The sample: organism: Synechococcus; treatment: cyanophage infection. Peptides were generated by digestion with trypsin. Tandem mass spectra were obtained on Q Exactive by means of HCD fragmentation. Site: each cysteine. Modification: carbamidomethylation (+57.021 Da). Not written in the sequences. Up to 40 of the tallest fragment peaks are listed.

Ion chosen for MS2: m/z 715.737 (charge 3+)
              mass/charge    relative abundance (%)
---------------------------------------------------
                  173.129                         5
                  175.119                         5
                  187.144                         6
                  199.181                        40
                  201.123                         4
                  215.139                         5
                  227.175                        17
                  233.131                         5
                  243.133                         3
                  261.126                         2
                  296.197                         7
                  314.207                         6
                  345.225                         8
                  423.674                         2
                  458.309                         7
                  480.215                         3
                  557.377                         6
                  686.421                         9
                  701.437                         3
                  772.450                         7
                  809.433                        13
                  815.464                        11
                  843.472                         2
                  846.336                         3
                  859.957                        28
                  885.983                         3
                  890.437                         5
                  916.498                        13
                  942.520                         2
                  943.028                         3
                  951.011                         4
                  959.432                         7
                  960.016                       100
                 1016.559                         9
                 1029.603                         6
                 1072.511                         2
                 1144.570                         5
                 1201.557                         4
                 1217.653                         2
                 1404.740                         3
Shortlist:
1. LLSITGRPYDTLEEVIGLR | 0.99
PTMs: none
Molecular formula: C96H161N25O30
Theoretical neutral mass: 2144.1841 Da
Backbone bonds with an ion: 14 of 18
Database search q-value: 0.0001
Order taken from the database: G6-R7, P8-D10, G17-L18
Peak annotations:
173.129	int. LS-CO
175.119	y1
187.144	int. IT-CO
199.181	a2
201.123	int. LS
215.139	int. IT
227.175	b2
243.133	int. LE
296.197	b3-H2O
314.207	b3
345.225	y3
458.309	y4
557.377	y5
686.421	y6
809.433	y14 2+
815.464	y7
859.957	y15 2+
916.498	y16 2+
951.011	y17-H2O 2+
960.016	y17 2+
1016.559	y18 2+
1029.603	y9
1217.653	b11
1404.740	y12